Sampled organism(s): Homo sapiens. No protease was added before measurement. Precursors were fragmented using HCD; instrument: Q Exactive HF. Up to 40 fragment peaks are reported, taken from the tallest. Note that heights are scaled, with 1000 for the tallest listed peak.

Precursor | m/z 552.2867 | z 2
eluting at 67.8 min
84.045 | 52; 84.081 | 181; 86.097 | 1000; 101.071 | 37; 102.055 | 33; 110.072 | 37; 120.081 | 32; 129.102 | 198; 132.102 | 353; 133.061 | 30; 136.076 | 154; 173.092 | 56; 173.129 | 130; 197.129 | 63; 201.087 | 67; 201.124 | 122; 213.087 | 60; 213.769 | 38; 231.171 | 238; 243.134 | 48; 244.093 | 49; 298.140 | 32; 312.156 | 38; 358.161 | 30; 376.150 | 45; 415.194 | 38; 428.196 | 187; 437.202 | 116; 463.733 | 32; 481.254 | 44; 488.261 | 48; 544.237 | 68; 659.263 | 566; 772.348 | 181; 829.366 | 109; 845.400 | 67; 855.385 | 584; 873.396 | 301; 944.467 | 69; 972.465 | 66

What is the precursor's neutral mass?
Using (m/z − 1.00728) × 2, the mass is 1102.559 Da.

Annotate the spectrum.
immonium L/I = 86.097, b7-H2O = 855.385, b5 = 659.263, y1 = 132.102, b7 = 873.396, y2 = 231.171, b7-H2O(2+) = 428.196, b6 = 772.348, int(TV-CO) = 173.129, int(TV) = 201.124, b7(2+) = 437.202, a8 = 944.467, b4 = 544.237, a7 = 845.400, b8 = 972.465, immonium E-H2O = 84.045, b3 = 415.194, immonium E = 102.055, int(EDI) = 358.161

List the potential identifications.
1. REEEDITVL 0.99